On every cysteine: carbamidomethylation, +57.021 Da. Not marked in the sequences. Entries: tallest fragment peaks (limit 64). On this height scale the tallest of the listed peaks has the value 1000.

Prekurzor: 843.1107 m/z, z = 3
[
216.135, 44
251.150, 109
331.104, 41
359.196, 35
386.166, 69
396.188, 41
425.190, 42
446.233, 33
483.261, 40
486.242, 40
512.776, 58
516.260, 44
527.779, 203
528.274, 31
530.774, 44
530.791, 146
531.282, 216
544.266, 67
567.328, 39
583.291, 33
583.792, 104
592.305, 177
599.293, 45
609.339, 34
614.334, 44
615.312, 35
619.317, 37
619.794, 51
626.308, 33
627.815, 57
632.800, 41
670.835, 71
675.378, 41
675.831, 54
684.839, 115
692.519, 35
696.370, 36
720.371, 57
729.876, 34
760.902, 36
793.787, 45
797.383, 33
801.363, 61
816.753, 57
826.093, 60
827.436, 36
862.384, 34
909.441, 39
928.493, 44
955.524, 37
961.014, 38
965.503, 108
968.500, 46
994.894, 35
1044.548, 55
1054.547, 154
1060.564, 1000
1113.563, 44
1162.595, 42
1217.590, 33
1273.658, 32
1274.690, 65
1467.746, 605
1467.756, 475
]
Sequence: IHSSALSTSVAEANVPTTQTNIASK (90%)
Modified residues: none
Error: +7.0 ppm
Matched intensity: 54%
Measured neutral mass: 2526.310 Da
Stretches of unproven order: I1-H2, S3-L6, T8-A11, P16-K25
Annotation: 216.135 [y2-H2O], 251.150 [b2], 359.196 [internal-SSAL], 386.166 [internal-AEAN], 483.261 [b10-H2O 2+], 527.779 [b11 2+], 530.791 [y10 2+], 583.291 [b12-H2O 2+], 592.305 [b12 2+], 609.339 [b6], 627.815 [b13 2+], 675.831 [b14-H2O 2+], 684.839 [b14 2+], 696.370 [b7], 965.503 [b10-H2O], 1054.547 [b11], 1060.564 [y10], 1273.658 [y12], 1467.746 [b15]

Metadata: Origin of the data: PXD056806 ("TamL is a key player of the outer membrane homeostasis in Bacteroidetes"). The sample was sourced from Flavobacterium johnsoniae. Digestion of the proteins employed trypsin. Tandem mass spectra were obtained on timsTOF Pro.